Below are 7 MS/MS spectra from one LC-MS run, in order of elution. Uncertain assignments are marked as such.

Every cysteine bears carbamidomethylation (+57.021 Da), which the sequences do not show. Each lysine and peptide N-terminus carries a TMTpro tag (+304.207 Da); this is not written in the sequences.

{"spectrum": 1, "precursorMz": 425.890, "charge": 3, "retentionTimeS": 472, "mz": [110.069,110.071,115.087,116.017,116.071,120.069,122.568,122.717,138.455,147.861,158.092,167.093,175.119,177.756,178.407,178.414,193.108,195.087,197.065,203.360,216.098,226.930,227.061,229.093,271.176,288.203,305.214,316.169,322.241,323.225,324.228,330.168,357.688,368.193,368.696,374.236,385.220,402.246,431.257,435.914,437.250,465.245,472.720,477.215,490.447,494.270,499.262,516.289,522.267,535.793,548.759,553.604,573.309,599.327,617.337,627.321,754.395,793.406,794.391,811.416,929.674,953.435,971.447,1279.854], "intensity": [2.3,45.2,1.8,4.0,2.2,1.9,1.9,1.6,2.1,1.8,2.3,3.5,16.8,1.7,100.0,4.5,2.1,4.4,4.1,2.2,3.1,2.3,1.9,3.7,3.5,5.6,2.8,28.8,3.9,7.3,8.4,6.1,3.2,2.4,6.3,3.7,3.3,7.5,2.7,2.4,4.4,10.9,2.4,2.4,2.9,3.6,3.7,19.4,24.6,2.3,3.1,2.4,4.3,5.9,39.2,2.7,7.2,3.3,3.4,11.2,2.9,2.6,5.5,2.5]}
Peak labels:
m/z 175.119: y1 +R
m/z 288.203: y2 +L
m/z 402.246: y3 +N
m/z 516.289: y4 +N
m/z 617.337: y5 +T
m/z 754.395: y6 +H
m/z 811.416: y7 +G
m/z 465.245: b1 +C
m/z 522.267: b2 +G
m/z 330.168: b3++ +H
m/z 158.092: y1-NH3
m/z 271.176: y2-NH3
m/z 385.220: y3-NH3
m/z 499.262: y4-NH3
m/z 599.327: y5-H2O
m/z 368.696: y6-H2O++
m/z 793.406: y7-H2O
m/z 794.391: y7-NH3
m/z 437.250: a1
m/z 494.270: a2
m/z 167.093: int. GH-CO
m/z 195.087: int. GH
m/z 216.098: int. TN
m/z 229.093: int. NN
m/z 110.071: H immonium
m/z 305.214: intact tag
What it could be:
- CGHTNNLR: 0.99
Intensity explained: 51%
Observed mass: 1274.648 Da

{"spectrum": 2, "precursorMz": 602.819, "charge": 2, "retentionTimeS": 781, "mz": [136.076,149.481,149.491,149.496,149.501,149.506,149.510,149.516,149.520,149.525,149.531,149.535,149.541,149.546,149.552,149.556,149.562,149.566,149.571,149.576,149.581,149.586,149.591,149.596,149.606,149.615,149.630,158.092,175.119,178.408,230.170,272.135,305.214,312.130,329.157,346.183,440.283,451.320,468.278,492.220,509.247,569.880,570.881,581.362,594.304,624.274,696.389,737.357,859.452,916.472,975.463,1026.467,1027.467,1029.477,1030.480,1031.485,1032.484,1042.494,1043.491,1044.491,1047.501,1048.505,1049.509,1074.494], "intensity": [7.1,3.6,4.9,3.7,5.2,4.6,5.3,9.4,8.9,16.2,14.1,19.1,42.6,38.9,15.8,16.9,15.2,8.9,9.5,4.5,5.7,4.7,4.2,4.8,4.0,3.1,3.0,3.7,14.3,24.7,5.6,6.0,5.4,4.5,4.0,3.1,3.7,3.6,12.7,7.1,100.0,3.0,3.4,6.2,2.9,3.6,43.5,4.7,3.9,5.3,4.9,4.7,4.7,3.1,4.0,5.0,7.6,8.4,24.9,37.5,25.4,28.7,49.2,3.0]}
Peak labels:
m/z 175.119: y1 +R
m/z 346.183: y3 +GN
m/z 509.247: y4 +Y
m/z 624.274: y5 +D
m/z 737.357: y6 +I
m/z 468.278: b1 +Y
m/z 581.362: b2 +I
m/z 696.389: b3 +D
m/z 859.452: b4 +Y
m/z 916.472: b5 +G
m/z 158.092: y1-NH3
m/z 272.135: y2-NH3
m/z 329.157: y3-NH3
m/z 492.220: y4-NH3
m/z 440.283: a1
m/z 594.304: p-NH3++
m/z 136.076: Y immonium
m/z 305.214: intact tag
What it could be:
- YIDYGNR: 0.99
Intensity explained: 31%
Observed mass: 1203.623 Da

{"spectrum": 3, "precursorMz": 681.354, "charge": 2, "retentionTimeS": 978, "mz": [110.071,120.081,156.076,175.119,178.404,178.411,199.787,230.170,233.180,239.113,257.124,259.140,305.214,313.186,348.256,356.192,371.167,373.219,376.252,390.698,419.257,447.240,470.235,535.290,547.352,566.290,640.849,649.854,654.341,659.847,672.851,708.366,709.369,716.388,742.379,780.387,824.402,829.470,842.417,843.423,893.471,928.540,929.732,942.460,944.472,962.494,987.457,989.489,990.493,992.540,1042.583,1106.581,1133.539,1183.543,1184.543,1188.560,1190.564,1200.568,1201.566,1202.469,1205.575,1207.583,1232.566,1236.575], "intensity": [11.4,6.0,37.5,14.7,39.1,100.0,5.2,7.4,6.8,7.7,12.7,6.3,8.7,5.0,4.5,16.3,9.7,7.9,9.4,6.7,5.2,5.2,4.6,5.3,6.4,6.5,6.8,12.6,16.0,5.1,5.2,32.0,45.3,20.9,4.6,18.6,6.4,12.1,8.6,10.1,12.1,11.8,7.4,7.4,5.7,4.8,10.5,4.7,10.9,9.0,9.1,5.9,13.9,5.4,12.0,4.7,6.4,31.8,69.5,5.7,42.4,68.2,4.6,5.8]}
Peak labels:
m/z 175.119: y1 +R
m/z 373.219: y3 +PT
m/z 708.366: y6 +STF
m/z 376.252: b1 +A
m/z 654.341: b3 +YD
m/z 842.417: b5 +ST
m/z 989.489: b6 +F
m/z 259.140: y2-NH3
m/z 356.192: y3-NH3
m/z 824.402: b5-H2O
m/z 348.256: a1
m/z 120.081: F immonium
m/z 305.214: intact tag
What it could be:
- AYDSTFPTR: 0.70
Observed mass: 1360.693 Da

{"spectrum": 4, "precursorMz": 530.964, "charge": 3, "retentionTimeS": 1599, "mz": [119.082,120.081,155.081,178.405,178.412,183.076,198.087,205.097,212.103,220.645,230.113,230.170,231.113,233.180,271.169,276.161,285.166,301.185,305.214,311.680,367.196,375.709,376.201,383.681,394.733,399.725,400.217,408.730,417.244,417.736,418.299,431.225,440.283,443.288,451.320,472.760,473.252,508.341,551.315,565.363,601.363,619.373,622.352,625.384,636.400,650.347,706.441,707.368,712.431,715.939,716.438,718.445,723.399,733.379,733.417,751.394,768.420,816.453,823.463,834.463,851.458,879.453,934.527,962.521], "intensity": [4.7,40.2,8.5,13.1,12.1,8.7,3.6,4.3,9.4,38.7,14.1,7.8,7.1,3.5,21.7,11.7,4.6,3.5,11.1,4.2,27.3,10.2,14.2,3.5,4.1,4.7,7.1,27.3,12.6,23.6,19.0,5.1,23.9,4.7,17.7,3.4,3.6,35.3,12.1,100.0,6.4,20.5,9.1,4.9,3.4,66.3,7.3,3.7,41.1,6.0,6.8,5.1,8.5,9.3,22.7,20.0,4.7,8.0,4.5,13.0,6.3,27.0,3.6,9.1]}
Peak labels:
m/z 451.320: y1 +K
m/z 508.341: y2 +G
m/z 565.363: y3 +G
m/z 712.431: y4 +F
m/z 650.347: b3 +Q[-17.0265]AY
m/z 751.394: b4 +T
m/z 879.453: b5 +Q
m/z 823.463: y5-NH3
m/z 733.379: b4-H2O
m/z 622.352: a3
m/z 723.399: a4
m/z 851.458: a5
m/z 205.097: int. FG
m/z 212.103: int. TQ-H2O
m/z 230.113: int. TQ
m/z 120.081: F immonium
m/z 305.214: intact tag
What it could be:
- Q[-17.0265]AYTQFGGK: 0.70
Observed mass: 1589.870 Da

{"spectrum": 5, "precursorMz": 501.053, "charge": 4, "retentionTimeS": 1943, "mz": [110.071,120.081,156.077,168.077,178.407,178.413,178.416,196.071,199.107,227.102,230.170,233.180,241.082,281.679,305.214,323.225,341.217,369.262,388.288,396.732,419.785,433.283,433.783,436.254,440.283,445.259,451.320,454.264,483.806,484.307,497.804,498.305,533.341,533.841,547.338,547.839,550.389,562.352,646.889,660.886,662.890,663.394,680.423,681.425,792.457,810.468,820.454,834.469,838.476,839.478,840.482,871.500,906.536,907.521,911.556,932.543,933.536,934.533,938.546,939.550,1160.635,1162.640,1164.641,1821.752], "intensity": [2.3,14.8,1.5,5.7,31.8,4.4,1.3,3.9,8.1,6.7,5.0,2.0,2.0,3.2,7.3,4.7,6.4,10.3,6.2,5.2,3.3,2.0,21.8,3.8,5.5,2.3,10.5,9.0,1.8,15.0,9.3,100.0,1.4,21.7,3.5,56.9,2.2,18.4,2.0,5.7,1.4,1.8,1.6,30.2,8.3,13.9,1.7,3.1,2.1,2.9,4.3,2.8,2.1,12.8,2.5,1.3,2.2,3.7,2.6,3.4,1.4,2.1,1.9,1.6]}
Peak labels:
m/z 451.320: y1 +K
m/z 681.425: y3 +FT[-18.0106]
m/z 341.217: y3++
m/z 810.468: y4 +E
m/z 907.521: y5 +P
m/z 454.264: y5++
m/z 369.262: b1++ +K
m/z 433.783: b2++ +E
m/z 498.305: b3++ +E
m/z 547.839: b4++ +V
m/z 660.886: b6++ +PE
m/z 792.457: y4-H2O
m/z 396.732: y4-H2O++
m/z 445.259: y5-H2O++
m/z 199.107: int. PE-CO
m/z 227.102: int. PE
m/z 120.081: F immonium
m/z 305.214: intact tag
What it could be:
- KEEVPEFT[-18.0106]K: 0.90
Intensity explained: 61%
Observed mass: 2000.183 Da

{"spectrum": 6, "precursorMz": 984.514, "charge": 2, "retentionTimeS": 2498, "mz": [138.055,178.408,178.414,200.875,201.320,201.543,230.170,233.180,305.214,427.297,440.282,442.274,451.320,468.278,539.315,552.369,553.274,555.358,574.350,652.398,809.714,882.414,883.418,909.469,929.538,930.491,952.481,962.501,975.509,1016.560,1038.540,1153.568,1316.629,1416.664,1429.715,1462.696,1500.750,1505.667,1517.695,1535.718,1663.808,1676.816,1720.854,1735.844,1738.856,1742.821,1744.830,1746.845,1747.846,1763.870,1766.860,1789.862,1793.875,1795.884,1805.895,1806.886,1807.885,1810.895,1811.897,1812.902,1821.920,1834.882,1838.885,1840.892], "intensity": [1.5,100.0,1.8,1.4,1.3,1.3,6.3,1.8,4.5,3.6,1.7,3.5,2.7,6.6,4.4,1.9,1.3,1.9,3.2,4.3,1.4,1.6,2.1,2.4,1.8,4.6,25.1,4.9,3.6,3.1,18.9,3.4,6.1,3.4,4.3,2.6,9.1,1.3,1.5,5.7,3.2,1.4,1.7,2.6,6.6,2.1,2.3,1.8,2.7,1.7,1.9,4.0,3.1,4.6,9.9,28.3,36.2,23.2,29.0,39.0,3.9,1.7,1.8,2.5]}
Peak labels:
m/z 451.320: y1 +K
m/z 552.369: y2 +T
m/z 1016.560: y6
m/z 1153.568: y7 +D[+21.9819]
m/z 1316.629: y8 +Y
m/z 1429.715: y9 +L
m/z 1500.750: y10 +A
m/z 468.278: b1 +Y
m/z 539.315: b2 +A
m/z 652.398: b3 +L
m/z 952.481: b5 +YD[+21.9819]
m/z 1416.664: b9
m/z 440.282: a1
m/z 975.509: p-H2O++
m/z 305.214: intact tag
What it could be:
- YALYDATYETK + a sodium ion in place of a proton (+21.982 Da) (site open): 0.90
Observed mass: 1967.013 Da

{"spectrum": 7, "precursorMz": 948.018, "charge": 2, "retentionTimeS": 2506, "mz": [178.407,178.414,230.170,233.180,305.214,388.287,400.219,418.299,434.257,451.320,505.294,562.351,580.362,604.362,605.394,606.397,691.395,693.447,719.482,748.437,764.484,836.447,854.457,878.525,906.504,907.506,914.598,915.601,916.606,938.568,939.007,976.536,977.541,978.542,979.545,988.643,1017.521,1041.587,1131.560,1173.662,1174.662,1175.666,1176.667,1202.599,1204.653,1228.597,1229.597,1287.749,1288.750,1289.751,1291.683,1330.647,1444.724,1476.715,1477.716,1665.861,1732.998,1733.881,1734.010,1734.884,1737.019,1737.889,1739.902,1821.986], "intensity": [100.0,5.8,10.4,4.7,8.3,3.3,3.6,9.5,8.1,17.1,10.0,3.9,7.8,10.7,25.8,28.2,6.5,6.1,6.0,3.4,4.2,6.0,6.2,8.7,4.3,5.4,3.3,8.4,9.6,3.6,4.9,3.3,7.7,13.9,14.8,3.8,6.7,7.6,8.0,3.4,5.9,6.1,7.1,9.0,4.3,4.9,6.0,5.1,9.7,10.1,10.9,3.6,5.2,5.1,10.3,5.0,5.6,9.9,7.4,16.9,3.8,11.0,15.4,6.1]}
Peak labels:
m/z 451.320: y1 +K
m/z 580.362: y2 +E
m/z 693.447: y3 +L
m/z 764.484: y4 +A
m/z 878.525: y5 +N
m/z 1041.587: y6 +Y
m/z 1204.653: y7 +Y
m/z 1291.683: y8 +S
m/z 434.257: b1 +E
m/z 505.294: b2 +A
m/z 604.362: b3 +V
m/z 691.395: b4 +S
m/z 854.457: b5 +Y
m/z 1017.521: b6 +Y
m/z 1131.560: b7 +N
m/z 1202.599: b8 +A
m/z 1444.724: b10 +LE
m/z 562.351: y2-H2O
m/z 836.447: b5-H2O
m/z 305.214: intact tag
What it could be:
- EAVSYYNALEK: 0.90
Intensity explained: 26%
Observed mass: 1894.021 Da

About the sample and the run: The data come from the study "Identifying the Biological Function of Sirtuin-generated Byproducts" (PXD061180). In terms of species, the sample is from Homo sapiens. The sample: strain: HCT116; material: cell lysate; extract: soluble fraction after 48-58 °C heat gradient; multiplexed treatments: water control, O-acetyl-ADP-ribose, ADP-ribose, nicotinamide, NAD, AMP (1 mM each). The digesting enzyme was trypsin. The instrument in this experiment was Orbitrap Fusion Lumos; ions were fragmented by HCD.